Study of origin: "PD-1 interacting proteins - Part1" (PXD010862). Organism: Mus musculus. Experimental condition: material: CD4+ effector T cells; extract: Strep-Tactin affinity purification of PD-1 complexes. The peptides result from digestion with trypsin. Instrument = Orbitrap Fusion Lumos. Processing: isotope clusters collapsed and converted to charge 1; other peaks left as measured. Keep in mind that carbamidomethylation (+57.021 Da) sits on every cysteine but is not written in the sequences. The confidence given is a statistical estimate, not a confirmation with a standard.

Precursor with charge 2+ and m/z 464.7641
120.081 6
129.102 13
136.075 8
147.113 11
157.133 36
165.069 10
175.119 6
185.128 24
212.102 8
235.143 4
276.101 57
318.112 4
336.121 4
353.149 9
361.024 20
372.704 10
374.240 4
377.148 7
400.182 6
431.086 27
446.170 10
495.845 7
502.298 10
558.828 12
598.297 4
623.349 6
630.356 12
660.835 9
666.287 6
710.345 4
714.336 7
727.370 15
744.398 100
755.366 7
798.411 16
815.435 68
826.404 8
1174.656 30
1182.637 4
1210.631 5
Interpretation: LANQQNLK
Conf.: secure
Mods: none; Elemental formula: C39H69N13O13; Calculated mass: 927.5138 Da; Share of listed intensity explained: 52%; Cleavages seen: 6 of 7; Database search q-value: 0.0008; Protein match: Rho GTPase-activating protein 11A (Arhgap11a, Q80Y19); Protein positions: 461-468; Precursor neutral mass: 927.514 Da; Order taken from the database: N6-L7
Assigned peaks: [(147.11, "y1"), (374.24, "y3"), (502.30, "y4"), (630.36, "y5"), (744.40, "y6"), (372.70, "y6²⁺"), (815.44, "y7"), (185.13, "b2"), (129.10, "y1-H2O"), (727.37, "y6-NH3"), (798.41, "y7-NH3"), (157.13, "a2")]